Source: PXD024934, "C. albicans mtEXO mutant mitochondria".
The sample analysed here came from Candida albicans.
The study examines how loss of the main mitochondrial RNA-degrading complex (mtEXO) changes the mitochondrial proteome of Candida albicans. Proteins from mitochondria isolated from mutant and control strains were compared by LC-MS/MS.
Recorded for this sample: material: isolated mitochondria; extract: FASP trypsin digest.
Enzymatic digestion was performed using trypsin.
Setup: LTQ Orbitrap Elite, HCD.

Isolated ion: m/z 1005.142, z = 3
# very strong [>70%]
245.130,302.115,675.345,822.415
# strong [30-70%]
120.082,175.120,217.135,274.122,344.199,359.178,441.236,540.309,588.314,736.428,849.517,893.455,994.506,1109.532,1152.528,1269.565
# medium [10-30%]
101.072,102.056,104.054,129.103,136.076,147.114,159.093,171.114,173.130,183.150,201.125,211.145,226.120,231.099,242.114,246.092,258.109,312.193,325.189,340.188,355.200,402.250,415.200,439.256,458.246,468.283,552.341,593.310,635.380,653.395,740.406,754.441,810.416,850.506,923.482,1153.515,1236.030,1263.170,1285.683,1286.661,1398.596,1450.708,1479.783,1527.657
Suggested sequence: TPIEVLTIFNETEQEC[Carbamidomethyl]DTAFSGEQVR - 99%
Mods: carbamidomethylation on C16
Formula: C129H201N33O48S
Matched intensity: 52%
Backbone bonds with an ion: 15 of 25
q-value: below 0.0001
Measured neutral mass: 3012.404 Da
Peaks accounted for:
ion	m/z
y7+	822.415
y6+	675.345
Imm-F	120.082
y1+	175.120
y11+	1269.565
y5+	588.314
b7-H2O+	736.428
y9+	994.506
y8+	893.455
b8-H2O+	849.517
b4+	441.236
b5+	540.309
y10+	1109.532
a2+	171.114
b6+	653.395
y3+	402.250
internal-PI-CO	183.150
internal-PIEV	439.256
y12+	1398.596
internal-PIEVL	552.341
b6-H2O+	635.380
internal-EQ	258.109
internal-PIE	340.188
Imm-E	102.056
internal-PI	211.145
Imm-Q	101.072
b7+	754.441
internal-ET	231.099
b3+	312.193